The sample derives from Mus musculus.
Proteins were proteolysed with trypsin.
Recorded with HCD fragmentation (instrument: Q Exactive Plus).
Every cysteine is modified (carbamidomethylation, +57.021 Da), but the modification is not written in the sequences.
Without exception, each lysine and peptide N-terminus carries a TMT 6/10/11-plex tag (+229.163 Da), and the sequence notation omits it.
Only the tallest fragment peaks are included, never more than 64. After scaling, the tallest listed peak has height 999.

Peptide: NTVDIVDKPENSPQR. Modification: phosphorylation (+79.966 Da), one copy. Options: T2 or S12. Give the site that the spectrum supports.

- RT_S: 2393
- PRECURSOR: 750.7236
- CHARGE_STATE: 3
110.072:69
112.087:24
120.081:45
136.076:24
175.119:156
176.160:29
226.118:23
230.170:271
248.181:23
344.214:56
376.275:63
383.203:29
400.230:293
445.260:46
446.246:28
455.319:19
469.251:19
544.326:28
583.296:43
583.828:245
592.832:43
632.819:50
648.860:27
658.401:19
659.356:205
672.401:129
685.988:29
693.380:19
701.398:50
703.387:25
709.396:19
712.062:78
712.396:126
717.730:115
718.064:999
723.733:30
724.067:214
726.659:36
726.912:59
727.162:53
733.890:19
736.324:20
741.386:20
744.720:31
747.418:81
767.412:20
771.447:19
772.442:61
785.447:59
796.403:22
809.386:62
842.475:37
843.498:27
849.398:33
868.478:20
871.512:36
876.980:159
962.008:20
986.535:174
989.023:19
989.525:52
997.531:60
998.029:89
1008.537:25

Site assignment: S12 (NTVDIVDKPENS(+79.97)PQR). S12 fits b4 at 659.356, b8++ at 672.401 and b7 at 986.535; the alternative, T2, fails to.

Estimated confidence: confident, 99%
Marked peaks: 718.064 is parent-H3PO4+++; 400.230 is y3; 230.170 is intact tag; 583.828 is y8-H3PO4++; 659.356 is b4; 986.535 is b7; 876.980 is b12-H3PO4++; 175.119 is y1; 672.401 is b8++; 747.418 is y11-H3PO4++; 809.386 is y7-H3PO4; 772.442 is b5; 785.447 is b10++; 344.214 is b1; 989.525 is b14-H3PO4++; 632.819 is y8++; 445.260 is b2; 583.296 is y5-H3PO4; 842.475 is b11++; 871.512 is b6; 744.720 is parent-H2O+++; 383.203 is y3-NH3; 544.326 is b3; 112.087 is Imm-R-NH3; 226.118 is internal-PQ; 796.403 is y11++; 455.319 is internal-KP; 469.251 is y4-H3PO4